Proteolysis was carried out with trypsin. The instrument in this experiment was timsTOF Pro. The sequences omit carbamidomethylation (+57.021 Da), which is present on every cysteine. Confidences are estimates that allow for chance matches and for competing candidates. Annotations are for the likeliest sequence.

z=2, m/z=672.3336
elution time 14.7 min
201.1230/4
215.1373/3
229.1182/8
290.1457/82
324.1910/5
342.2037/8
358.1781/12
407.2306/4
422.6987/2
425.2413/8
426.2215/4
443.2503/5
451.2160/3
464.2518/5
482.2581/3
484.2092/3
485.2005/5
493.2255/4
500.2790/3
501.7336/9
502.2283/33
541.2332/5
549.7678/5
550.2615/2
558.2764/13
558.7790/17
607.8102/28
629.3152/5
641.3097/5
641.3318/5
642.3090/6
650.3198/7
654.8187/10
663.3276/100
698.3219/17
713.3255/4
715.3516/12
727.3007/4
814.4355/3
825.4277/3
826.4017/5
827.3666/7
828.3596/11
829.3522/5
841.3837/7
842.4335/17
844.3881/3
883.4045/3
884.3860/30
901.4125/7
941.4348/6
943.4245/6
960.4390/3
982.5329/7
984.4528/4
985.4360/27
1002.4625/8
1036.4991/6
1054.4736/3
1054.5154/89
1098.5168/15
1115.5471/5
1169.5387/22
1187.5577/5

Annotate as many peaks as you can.
290.1457 y2 | 502.2283 y4 | 715.3516 y6 | 358.1781 y6++ | 844.3881 y7 | 422.6987 y7++ | 901.4125 y8 | 1002.4625 y9 | 501.7336 y9++ | 1115.5471 y10 | 558.2764 y10++ | 607.8102 y11++ | 229.1182 b2 | 342.2037 b3 | 443.2503 b4 | 629.3152 b6 | 842.4335 b8 | 1054.5154 b10 | 1169.5387 b11 | 484.2092 y4-H2O | 485.2005 y4-NH3 | 698.3219 y6-NH3 | 827.3666 y7-NH3 | 883.4045 y8-H2O | 884.3860 y8-NH3 | 984.4528 y9-H2O | 985.4360 y9-NH3 | 493.2255 y9-NH3++ | 1098.5168 y10-NH3 | 549.7678 y10-NH3++ | 324.1910 b3-H2O | 425.2413 b4-H2O | 482.2581 b5-H2O | 1036.4991 b10-H2O | 201.1230 a2 | 663.3276 p-H2O++ | 215.1373 int. LT | 558.7790 y10++ 13C

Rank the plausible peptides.
EVLTGEGRPDDR
Probability: 0.99
Also possible: -

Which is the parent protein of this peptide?
EF-hand domain-containing protein (BJG266_LOCUS18915, A0A814N1D9, Adineta steineri), residues 120 to 131.

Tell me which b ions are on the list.
b2, b3, b4, b6, b8, b10 and b11.

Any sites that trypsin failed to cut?
Zero missed sites.

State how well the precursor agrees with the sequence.
Calculation gives m/z 672.3311, hence an error of +3.7 ppm.